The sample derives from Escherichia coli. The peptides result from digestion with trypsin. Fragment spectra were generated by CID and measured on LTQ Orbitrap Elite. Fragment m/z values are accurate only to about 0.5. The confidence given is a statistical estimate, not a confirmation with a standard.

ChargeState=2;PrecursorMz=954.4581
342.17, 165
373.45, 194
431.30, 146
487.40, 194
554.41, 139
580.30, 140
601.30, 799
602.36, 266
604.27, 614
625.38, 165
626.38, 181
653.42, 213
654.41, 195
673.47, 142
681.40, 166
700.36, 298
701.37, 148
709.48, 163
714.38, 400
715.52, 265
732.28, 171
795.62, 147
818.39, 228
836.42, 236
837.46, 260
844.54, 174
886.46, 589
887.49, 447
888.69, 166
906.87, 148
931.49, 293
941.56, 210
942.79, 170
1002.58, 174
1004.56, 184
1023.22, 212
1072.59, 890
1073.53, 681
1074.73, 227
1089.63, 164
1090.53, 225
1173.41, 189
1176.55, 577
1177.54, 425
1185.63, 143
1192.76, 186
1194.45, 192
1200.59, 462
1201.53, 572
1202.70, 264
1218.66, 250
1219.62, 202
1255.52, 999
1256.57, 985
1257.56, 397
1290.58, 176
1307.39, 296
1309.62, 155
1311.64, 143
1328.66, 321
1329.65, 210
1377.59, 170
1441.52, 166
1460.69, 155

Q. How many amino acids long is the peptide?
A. It has 16 residues.

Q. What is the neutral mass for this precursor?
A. By the relation M = (m/z − 1.00728) × 2, M is 1906.902 Da.

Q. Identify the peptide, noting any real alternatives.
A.
#1 MTSEMQQGEWVNNLLK	confident

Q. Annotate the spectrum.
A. 487.40 = y(4) | 601.30 = y(5) | 700.36 = y(6) | 886.46 = y(7) | 1072.59 = y(9) | 1200.59 = y(10) | 1328.66 = y(11) | 580.30 = b(5) | 836.42 = b(7) | 1307.39 = b(11) | 1311.64 = y(11)-NH3 | 602.36 = y(5) M+1 | 701.37 = y(6) M+1 | 1073.53 = y(9) M+1 | 1329.65 = y(11) M+1